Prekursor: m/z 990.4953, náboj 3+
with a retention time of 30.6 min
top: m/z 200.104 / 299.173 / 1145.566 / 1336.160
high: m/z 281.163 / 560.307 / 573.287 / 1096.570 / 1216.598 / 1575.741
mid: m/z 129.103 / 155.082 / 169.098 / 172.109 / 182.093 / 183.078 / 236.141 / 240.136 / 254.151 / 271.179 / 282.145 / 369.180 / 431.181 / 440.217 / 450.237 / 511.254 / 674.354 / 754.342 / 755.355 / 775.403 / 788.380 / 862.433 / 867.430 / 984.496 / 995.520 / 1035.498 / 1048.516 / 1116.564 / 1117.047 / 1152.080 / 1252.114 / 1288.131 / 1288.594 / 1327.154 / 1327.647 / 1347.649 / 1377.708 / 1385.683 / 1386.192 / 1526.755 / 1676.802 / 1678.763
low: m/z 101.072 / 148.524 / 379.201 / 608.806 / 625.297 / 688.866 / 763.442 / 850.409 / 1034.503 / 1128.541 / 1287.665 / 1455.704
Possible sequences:
1. QAVPAAEAANELKTPMMAPWSTNPNTTK | confident
Modified residues: none | Bonds covered: 15 of 27 | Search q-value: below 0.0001 | Protein: Branched-chain amino acid ABC transporter substrate-binding protein (C3Y92_15025, A0A4P6HST2) | Observed mass: 2968.464 Da | Residues whose order the peaks leave open: Q1-A2, P4-A5, A6-E7, A9-K13, P15-M16, P24-K28
What each peak is: 101.072 is a1; 129.103 is y1-H2O; 169.098 is int. PA; 172.109 is a2; 182.093 is b2-H2O; 183.078 is b2-NH3; 200.104 is b2; 240.136 is int. PAA; 271.179 is a3; 281.163 is b3-H2O; 282.145 is b3-NH3; 299.173 is b3; 369.180 is int. PAAE; 379.201 is b4-NH3; 431.181 is int. PMMA; 440.217 is int. PAAEA; 450.237 is b5-NH3; 511.254 is int. PAAEAA; 560.307 is y5; 573.287 is y10²⁺; 608.806 is y11²⁺; 674.354 is y6; 688.866 is b14-H2O²⁺; 775.403 is y7; 788.380 is y14²⁺; 862.433 is y8; 984.496 is p-H2O³⁺; 1034.503 is b11-H2O; 1035.498 is b11-NH3; 1048.516 is y9; 1116.564 is y20²⁺; 1128.541 is y10-NH3; 1145.566 is y10; 1152.080 is y21²⁺; 1216.598 is y11; 1252.114 is y23²⁺; 1327.154 is y25-H2O²⁺; 1327.647 is y25-NH3²⁺; 1336.160 is y25²⁺; 1347.649 is y12; 1377.708 is b14-NH3; 1385.683 is y26²⁺; 1386.192 is y26²⁺ isotope; 1575.741 is y14; 1676.802 is y15

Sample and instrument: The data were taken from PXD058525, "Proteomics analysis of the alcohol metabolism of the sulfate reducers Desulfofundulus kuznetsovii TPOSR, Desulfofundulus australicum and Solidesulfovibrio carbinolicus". Sample details: material: cells; genotype: wild type; treatment: electron donor: ethanol; dose: 20 mM; medium: sulfate basal medium with cobalt and vitamin B12; time: mid-exponential phase. The protease used was trypsin. Instrument: Orbitrap Exploris 480; fragmentation: HCD.